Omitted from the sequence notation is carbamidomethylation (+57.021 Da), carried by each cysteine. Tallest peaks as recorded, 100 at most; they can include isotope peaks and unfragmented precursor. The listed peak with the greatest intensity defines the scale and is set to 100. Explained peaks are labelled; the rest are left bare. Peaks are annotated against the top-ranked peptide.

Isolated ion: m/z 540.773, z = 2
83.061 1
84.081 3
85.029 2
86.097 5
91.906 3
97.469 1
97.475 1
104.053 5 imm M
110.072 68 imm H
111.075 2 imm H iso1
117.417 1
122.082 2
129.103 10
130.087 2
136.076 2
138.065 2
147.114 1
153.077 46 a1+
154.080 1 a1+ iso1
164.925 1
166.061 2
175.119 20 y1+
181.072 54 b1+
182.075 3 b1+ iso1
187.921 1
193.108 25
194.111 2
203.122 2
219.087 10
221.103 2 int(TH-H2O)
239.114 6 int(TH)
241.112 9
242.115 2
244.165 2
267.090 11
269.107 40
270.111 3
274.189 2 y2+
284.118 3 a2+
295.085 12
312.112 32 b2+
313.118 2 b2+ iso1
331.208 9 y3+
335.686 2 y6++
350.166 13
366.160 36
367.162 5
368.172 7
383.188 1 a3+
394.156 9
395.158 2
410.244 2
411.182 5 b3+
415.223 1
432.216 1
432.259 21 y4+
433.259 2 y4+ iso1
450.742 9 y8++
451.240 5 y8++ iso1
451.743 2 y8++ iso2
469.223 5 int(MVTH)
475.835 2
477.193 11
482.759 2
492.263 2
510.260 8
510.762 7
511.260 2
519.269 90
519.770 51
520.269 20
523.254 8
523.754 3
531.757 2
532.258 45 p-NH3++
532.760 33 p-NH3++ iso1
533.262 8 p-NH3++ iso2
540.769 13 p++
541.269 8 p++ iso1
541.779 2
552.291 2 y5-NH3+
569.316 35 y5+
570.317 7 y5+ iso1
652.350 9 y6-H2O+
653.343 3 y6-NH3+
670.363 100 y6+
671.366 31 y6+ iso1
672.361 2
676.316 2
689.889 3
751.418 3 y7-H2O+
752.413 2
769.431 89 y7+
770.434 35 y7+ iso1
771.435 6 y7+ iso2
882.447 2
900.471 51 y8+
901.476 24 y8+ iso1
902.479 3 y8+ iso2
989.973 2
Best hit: (+43.01)-HMVTHTGVR
Posterior probability: 99%
Mods: carbamylation on the N-terminus; Chemical formula: C44H73N17O13S; Theoretical neutral mass: 1079.5294 Da; Neutral mass: 1079.531 Da; Residues whose order the peaks leave open: none

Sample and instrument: The sample under study is from Homo sapiens. The sample: strain: U2OS; treatment: hydroxyurea; time: 24 h; extract: His10-SUMO-2 conjugate purification (denaturing). Cleaved with trypsin. Spectra were acquired by HCD fragmentation.